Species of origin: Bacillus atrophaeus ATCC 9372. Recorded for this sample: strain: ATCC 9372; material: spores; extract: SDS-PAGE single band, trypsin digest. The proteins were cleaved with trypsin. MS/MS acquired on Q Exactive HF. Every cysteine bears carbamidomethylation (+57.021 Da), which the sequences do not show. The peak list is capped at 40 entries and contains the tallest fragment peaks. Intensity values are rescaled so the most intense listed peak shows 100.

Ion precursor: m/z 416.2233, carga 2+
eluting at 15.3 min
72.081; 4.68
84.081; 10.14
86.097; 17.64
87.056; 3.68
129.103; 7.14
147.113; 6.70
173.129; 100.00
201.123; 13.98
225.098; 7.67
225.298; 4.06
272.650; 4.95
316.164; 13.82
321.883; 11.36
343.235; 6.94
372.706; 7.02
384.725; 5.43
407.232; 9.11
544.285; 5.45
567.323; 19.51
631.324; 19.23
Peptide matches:
* SLSHM[+15.9949]LK	very high, 99%
Chemical formula: C35H62N10O11S
Monoisotopic mass: 830.4320 Da
Share of listed intensity explained: 90%
Cleavages seen: 5 of 6
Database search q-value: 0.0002
Source protein: DNA-directed RNA polymerase subunit beta' (rpoC, A0ABM5M3F4)
Position in protein: 315-321
Species: Bacillus atrophaeus
Measured neutral mass: 830.432 Da
Order taken from the database: M5-L6
Assignments:
- 84.08: Imm-K-NH3
- 86.10: Imm-L/I
- 129.10: y1-H2O
- 147.11: y1
- 173.13: a2
- 201.12: b2
- 225.10: internal-SH
- 272.65: y4^2
- 316.16: y5^2
- 343.24: y3-CH4SO
- 372.71: y6^2
- 407.23: y3
- 544.29: y4
- 567.32: y5-CH4SO
- 631.32: y5